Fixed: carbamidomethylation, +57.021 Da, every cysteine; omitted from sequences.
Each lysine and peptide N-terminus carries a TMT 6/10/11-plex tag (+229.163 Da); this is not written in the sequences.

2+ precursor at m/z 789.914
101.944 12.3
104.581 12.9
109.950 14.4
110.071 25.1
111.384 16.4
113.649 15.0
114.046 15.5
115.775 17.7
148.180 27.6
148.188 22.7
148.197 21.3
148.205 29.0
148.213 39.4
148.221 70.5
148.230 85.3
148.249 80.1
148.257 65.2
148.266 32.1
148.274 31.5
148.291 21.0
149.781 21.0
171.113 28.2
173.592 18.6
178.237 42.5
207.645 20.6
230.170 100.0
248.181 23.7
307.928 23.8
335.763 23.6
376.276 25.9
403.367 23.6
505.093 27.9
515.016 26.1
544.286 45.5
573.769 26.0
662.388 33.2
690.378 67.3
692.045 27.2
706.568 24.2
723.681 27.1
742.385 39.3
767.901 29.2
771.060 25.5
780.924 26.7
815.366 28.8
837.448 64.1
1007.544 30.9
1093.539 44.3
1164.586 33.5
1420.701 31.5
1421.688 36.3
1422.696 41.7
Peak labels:
y6	544.286
y8 +PT	742.385
y11 +GFF	1093.539
y12 +A	1164.586
b5	690.378
b6 +F	837.448
a5	662.388
cleaved tag	230.170
Shortlist:
#1 GQAGFFPTPGGASR, probability 0.90
Elemental formula: C68[13C]4H108N19[15N]O20
Theoretical neutral mass: 1577.8153 Da
Explained intensity: 25%
Bond coverage: 5 of 13
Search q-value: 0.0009
Protein match: Exocyst complex component 8 (EXOC8, A0ABI7XLJ6)
Measured neutral mass: 1577.813 Da
Order not fixed by the main ion series: G1-Q2, G4-F5, P7-T8, P9-R14

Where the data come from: This one is from Felis catus. Digestion protease: trypsin. Spectrometer: Orbitrap Fusion Lumos.